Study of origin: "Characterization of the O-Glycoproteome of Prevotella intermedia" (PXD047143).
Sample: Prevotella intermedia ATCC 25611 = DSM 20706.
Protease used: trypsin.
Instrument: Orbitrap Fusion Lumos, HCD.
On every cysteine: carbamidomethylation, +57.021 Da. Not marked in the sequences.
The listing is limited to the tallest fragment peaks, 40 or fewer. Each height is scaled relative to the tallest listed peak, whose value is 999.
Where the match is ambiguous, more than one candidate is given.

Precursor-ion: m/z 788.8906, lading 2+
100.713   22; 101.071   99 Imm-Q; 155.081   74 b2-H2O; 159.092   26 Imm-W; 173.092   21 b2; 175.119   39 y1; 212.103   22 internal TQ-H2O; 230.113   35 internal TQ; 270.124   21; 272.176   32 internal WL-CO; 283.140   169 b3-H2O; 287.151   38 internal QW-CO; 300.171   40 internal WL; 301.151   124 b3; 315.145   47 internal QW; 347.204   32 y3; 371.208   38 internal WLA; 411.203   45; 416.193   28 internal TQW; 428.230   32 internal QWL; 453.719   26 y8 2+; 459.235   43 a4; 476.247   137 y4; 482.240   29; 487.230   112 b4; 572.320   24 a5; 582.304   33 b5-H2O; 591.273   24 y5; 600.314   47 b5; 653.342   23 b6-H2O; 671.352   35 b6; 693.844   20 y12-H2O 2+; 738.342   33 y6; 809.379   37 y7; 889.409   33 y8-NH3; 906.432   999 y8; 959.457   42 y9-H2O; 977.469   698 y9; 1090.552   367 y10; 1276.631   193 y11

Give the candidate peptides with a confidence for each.
ATQWLAPAFDEATR, confident, 99%

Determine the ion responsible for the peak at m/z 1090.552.
Identity of m/z 1090.552: y10 - the last 10 residues (LAPAFDEATR), charge 1+.

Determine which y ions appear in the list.
y1, y3, y4, y5, y6, y7, y8, y9, y10 and y11.

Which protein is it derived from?
Phosphoglucomutase (PIOMA14_II_0795, A0A0S3UPC1), residues 53 to 66 (not unique: other genes encoding it, 9).